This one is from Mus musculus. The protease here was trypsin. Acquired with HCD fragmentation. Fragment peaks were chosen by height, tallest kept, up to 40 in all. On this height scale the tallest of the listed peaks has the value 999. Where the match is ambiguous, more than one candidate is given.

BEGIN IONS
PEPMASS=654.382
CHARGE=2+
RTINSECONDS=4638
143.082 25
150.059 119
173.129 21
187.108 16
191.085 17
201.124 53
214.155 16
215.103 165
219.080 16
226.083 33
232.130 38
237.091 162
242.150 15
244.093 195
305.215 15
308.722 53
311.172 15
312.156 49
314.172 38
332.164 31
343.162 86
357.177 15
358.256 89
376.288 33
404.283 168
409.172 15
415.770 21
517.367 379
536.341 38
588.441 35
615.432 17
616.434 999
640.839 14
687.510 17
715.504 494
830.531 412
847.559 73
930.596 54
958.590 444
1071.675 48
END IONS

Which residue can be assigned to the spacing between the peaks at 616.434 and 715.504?
Measured gap 99.070 versus residue mass 99.068: a match to valine (V).

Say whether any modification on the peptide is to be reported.
The answer is yes: a TMTpro tag on the N-terminus.

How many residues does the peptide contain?
The peptide is 9 residues long.

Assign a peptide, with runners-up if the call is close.
[TMTpro]-VLVVDQLSM
Reliability: almost certain
Runners-up: nothing close

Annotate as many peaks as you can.
150.06,y(1)
173.13,internal LS-28
187.11,internal VD-28
201.12,internal LS
214.16,internal QL-28
215.10,internal VD
219.08,y(2)-18
237.09,y(2)
242.15,internal QL
244.09,internal DQ
305.22,whole tag
314.17,internal VVD
332.16,y(3)-18
343.16,internal VDQ
357.18,internal DQL
376.29,a(1)
404.28,b(1)
517.37,b(2)
588.44,a(3)
616.43,b(3)
687.51,a(4)
715.50,b(4)
830.53,b(5)
930.60,a(6)
958.59,b(6)
1071.68,b(7)